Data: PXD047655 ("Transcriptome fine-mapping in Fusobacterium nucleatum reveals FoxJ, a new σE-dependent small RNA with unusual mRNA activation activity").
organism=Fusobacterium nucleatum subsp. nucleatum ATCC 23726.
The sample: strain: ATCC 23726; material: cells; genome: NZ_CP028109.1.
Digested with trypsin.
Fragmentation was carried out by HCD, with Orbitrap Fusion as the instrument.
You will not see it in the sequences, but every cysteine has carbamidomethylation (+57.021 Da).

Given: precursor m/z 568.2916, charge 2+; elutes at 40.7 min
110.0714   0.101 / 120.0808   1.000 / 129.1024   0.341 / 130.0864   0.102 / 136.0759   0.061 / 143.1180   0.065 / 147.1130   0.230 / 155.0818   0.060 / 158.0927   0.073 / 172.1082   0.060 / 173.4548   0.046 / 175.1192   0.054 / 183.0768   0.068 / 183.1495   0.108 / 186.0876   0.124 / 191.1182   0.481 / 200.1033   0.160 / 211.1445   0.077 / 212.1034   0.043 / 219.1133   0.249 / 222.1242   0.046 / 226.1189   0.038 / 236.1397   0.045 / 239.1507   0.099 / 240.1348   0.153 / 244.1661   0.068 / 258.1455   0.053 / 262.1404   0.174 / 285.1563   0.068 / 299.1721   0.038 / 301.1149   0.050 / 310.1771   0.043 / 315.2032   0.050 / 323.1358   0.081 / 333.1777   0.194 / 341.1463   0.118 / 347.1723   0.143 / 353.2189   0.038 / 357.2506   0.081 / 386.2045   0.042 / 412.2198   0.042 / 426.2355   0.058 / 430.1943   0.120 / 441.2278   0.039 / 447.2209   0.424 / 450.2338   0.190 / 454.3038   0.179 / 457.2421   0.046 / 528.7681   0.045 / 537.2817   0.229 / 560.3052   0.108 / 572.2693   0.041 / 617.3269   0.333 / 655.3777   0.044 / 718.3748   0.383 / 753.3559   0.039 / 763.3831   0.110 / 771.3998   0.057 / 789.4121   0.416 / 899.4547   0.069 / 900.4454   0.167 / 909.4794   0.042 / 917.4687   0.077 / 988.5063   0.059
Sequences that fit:
#1 FAQATGINADK (confidence 0.99)
Modified residues: none
Molecular formula: C49H78N14O17
Error: +1.5 ppm
Protein: Branched-chain amino acid ABC transporter, permease protein (HMPREF0397_1287, D5RDK2)
Position in protein: 218-228
Precursor neutral mass: 1134.569 Da
Marked peaks: 120.0808 [Imm-F]; 129.1024 [y1-H2O]; 130.0864 [y1-NH3]; 147.1130 [y1]; 158.0927 [NA-CO internal]; 172.1082 [AQ-CO internal]; 186.0876 [NA internal]; 191.1182 [a2]; 200.1033 [AQ internal]; 219.1133 [b2]; 262.1404 [y2]; 285.1563 [GIN internal]; 299.1721 [INA internal]; 301.1149 [NAD internal]; 333.1777 [y3]; 347.1723 [b3]; 386.2045 [y8-H2O^2+]; 430.1943 [y4-NH3]; 447.2209 [y4]; 450.2338 [y9-H2O^2+]; 560.3052 [y5]; 617.3269 [y6]; 718.3748 [y7]; 771.3998 [y8-H2O]; 789.4121 [y8]; 899.4547 [y9-H2O]; 900.4454 [y9-NH3]; 917.4687 [y9]; 988.5063 [y10]